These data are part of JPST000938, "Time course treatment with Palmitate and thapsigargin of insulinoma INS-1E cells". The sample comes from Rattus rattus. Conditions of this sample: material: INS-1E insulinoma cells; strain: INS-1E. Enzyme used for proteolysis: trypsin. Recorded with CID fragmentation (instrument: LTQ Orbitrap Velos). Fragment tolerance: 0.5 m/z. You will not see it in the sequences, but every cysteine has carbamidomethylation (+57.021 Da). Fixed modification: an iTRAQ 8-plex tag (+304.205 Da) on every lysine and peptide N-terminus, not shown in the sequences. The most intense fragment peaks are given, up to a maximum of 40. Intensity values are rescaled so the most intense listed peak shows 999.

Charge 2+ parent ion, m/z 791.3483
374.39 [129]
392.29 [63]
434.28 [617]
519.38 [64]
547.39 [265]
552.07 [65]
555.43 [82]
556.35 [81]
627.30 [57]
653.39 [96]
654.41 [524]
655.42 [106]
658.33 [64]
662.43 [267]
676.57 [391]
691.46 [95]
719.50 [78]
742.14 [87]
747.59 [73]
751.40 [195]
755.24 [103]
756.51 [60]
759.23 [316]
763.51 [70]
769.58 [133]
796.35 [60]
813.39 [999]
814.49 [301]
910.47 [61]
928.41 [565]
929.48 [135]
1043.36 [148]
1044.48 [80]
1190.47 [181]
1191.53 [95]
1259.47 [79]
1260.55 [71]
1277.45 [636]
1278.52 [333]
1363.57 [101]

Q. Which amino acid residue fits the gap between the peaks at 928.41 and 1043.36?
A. With a residue mass of 115.03, aspartate (D) matches the gap of 114.95.

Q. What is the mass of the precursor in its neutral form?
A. 1580.682 Da = 2 × (m/z − 1.00728).

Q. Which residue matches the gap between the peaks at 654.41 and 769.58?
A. With a residue mass of 115.03, aspartate (D) matches the gap of 115.17.

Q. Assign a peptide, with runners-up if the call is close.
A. SFDDSGNGYCR
Reliability: 99%

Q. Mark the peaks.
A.
813.39,y7
928.41,y8
654.41,b3
814.49,y7 iso1
751.40,b4-H2O
1190.47,y10
1043.36,y9
929.48,y8 iso1
769.58,b4
655.42,b3 iso1
1191.53,y10 iso1
555.43,y4
1044.48,y9 iso1
392.29,b1
910.47,y8-H2O
796.35,y7-NH3

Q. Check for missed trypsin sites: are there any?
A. It has none.

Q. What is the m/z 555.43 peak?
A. At m/z 555.43: y4, corresponding to the last 4 residues (GYCR), charge 1+.

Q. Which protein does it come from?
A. Fatty acid synthase (Fasn, P12785, Rattus norvegicus), residues 214 to 224.